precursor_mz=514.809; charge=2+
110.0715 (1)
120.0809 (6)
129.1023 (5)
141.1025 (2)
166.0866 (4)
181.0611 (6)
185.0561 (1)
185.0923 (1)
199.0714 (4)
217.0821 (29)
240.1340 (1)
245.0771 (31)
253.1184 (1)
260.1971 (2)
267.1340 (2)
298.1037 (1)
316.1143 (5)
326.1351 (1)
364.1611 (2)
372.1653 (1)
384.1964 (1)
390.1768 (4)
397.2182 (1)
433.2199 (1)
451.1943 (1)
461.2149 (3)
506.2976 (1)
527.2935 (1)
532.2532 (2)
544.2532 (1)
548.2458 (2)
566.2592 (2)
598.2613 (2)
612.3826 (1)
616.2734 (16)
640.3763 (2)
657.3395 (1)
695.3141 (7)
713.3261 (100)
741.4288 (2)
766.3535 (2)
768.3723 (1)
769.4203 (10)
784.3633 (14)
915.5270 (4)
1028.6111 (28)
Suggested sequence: LERQIEKL (0.75); else LEQRLEIK (0.10); else something unlisted (0.15)
Another sequence also explains some of the peaks.
Fragment annotation under the best match: 260.1971 y_2+, 915.5270 y_7+, 527.2935 b_4+, 640.3763 b_5+, 769.4203 b_6+, 612.3826 a_5+, 741.4288 a_6+, 506.2976 parent-NH3++, 1028.6111 parent+
Probably co-isolated: DEAPPEHSF [z=2] - 166.0866 y_1+, 245.0771 b_2+, 253.1184 y_2+, 316.1143 b_3+, 390.1768 y_3+, 616.2734 y_5+, 713.3261 y_6+, 784.3633 y_7+

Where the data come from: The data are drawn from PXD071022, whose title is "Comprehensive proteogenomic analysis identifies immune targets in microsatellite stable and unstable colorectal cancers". The biological source of the sample is Homo sapiens. Sample details: material: primary tumor tissue (large intestine); clinical group: colorectal adenocarcinoma; extract: HLA class I peptides (W6/32 immunoprecipitation). Take into account that no protease digestion was applied to these peptides. Mass spectrometer used: Orbitrap Ascend.